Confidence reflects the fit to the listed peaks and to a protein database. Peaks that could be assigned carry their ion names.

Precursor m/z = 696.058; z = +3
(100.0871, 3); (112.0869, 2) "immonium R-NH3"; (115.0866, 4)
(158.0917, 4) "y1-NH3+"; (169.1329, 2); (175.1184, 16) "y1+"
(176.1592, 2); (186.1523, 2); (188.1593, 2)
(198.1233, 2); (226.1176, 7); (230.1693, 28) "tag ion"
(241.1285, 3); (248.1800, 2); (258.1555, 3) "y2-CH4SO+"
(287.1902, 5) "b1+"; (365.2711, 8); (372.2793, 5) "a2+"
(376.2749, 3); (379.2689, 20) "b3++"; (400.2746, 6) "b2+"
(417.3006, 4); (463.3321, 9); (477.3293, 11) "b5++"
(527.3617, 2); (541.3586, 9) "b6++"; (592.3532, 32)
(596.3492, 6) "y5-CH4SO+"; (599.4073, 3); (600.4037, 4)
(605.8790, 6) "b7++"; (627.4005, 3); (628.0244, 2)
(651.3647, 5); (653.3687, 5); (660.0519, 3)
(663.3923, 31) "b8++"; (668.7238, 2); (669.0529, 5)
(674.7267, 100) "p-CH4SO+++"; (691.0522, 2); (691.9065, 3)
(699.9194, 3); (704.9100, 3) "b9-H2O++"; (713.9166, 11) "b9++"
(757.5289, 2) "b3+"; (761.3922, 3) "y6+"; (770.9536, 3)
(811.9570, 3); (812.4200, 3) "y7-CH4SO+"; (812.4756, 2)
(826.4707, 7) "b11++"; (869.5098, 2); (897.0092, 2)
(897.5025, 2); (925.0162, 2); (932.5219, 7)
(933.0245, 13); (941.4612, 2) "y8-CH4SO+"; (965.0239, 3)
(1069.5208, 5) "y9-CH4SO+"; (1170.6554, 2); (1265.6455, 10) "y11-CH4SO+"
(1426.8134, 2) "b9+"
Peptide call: [+229.1629]-GLK[+229.1629]PVQEDTPQLM[+15.9949]R (high, 99%)
Modified residues: a TMT 6/10/11-plex tag on the N-terminus, a TMT 6/10/11-plex tag on K3 and oxidation on M13
Calculated monoisotopic mass: 2085.1658 Da
Share of listed intensity explained: 64%
Cleavages seen: 10 of 13
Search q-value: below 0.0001
Protein: Ras association domain-containing protein 2 (Rassf2, Q8BMS9)
Measured neutral mass: 2085.152 Da
Order not shown by the fragments: P4-V5, P10-Q11, L12-M13

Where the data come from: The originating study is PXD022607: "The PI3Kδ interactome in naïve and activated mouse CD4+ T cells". Source species: Mus musculus. Proteins were subjected to digestion with trypsin. Instrument: Q Exactive Plus, HCD.